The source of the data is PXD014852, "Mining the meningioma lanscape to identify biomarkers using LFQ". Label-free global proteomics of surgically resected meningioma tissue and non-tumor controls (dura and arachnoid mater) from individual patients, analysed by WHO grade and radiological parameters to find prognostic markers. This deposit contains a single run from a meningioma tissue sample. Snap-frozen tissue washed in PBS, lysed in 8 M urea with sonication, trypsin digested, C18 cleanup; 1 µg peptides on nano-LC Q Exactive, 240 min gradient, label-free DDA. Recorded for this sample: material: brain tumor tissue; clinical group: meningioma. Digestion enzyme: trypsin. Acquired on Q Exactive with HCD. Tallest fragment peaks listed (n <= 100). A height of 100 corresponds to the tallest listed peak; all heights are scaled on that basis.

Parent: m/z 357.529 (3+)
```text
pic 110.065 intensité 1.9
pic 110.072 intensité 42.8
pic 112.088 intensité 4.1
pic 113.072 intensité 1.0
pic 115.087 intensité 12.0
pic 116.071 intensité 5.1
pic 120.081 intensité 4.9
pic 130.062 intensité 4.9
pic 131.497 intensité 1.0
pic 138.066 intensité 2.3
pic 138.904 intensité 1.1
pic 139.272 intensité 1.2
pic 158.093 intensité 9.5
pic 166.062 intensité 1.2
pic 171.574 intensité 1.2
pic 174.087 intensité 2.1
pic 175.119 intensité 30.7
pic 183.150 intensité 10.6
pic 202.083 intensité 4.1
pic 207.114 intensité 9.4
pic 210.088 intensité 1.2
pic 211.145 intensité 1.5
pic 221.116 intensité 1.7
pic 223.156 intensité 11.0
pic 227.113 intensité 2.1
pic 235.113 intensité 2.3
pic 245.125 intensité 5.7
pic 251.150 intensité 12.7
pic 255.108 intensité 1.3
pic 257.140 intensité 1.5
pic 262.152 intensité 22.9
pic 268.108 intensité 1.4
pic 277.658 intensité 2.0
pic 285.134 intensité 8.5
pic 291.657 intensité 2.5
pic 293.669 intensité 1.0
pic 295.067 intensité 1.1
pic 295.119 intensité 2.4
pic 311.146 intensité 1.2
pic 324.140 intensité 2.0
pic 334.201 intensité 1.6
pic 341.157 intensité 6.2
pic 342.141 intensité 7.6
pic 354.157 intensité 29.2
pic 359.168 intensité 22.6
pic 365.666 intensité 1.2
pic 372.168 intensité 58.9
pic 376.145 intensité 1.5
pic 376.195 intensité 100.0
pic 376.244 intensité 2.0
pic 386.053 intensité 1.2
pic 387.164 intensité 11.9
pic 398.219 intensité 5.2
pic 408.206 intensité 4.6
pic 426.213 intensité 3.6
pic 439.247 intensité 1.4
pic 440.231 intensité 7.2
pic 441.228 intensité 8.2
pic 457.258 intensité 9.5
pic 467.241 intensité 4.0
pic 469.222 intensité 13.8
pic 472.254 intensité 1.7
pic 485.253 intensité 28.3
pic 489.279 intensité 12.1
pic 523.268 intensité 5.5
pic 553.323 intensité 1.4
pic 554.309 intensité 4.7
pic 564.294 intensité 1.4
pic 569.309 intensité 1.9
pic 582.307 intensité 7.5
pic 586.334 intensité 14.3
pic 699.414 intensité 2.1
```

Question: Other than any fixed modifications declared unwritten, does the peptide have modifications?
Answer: No reportable modification.

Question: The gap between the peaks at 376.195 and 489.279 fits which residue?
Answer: Peak-to-peak difference 113.084; matches leucine or isoleucine (L/I), residue mass 113.084.

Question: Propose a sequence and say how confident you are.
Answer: SFHLPINSR
Est. probability: 0.99

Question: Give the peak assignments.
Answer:
| m/z | ion |
|---|---|
| 175.119 | y1 |
| 262.152 | y2 |
| 376.195 | y3 |
| 489.279 | y4 |
| 586.334 | y5 |
| 293.669 | y5++ |
| 699.414 | y6 |
| 372.168 | b3 |
| 485.253 | b4 |
| 582.307 | b5 |
| 291.657 | b5++ |
| 158.093 | y1-NH3 |
| 245.125 | y2-NH3 |
| 359.168 | y3-NH3 |
| 472.254 | y4-NH3 |
| 569.309 | y5-NH3 |
| 354.157 | b3-H2O |
| 467.241 | b4-H2O |
| 564.294 | b5-H2O |
| 207.114 | a2 |
| 457.258 | a4 |
| 554.309 | a5 |
| 174.087 | int(NS-CO) |
| 183.150 | int(LP-CO) |
| 202.083 | int(NS) |
| 211.145 | int(LP) |
| 223.156 | int(HL-CO) |
| 251.150 | int(HL) |
| 257.140 | int(FH-CO) |
| 285.134 | int(FH) |
| 398.219 | int(FHL) |
| 110.072 | imm(H) |
| 112.088 | imm(R-NH3) |
| 120.081 | imm(F) |

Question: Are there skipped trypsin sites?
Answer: No missed sites.

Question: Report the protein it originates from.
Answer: Transmembrane emp24 domain-containing protein 10 (TMED10, P49755), residues 33 to 41.